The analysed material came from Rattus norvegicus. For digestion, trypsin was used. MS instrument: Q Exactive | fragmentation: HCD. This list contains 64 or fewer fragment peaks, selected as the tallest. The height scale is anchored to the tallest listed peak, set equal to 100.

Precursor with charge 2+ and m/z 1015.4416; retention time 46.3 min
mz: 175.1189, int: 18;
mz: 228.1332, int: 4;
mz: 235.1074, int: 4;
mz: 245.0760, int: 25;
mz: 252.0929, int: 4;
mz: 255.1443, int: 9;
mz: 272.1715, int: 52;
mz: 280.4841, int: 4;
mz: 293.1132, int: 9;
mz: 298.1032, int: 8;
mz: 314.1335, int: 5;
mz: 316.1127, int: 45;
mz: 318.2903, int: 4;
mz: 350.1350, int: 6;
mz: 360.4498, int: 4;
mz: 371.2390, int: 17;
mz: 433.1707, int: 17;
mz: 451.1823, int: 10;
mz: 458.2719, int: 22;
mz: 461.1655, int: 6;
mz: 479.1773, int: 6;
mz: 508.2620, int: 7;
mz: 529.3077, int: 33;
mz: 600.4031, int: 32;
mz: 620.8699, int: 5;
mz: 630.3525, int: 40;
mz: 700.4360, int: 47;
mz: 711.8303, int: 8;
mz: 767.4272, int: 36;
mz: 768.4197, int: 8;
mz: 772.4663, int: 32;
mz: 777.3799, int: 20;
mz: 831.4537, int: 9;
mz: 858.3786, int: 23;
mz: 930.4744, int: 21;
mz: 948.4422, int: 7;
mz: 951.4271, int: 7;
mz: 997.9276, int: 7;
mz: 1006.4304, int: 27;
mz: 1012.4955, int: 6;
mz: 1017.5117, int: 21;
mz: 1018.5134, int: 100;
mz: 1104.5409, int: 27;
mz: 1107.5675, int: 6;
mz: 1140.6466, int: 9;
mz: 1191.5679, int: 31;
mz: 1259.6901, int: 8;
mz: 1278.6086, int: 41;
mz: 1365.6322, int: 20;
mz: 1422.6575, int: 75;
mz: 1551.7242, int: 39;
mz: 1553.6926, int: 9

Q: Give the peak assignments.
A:
175.1189,y1 +R
272.1715,y2 +P
371.2390,y3 +V
458.2719,y4 +S
529.3077,y5 +A
630.3525,y6 +T
930.4744,y8 +YH
1017.5117,y9 +S
1104.5409,y10 +S
1191.5679,y11 +S
1278.6086,y12 +S
1365.6322,y13 +S
1422.6575,y14 +G
711.8303,y14++
1551.7242,y15 +E
245.0760,b2 +ED
316.1127,b3 +A
479.1773,b4 +Y
255.1443,y2-NH3
298.1032,b3-H2O
461.1655,b4-H2O
451.1823,a4
1006.4304,prec-H2O++
235.1074,internal-AY
293.1132,internal-YE
350.1350,internal-DAY

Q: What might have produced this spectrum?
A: EDAYEGSSSSSYHTASVPR
Confidence: 0.99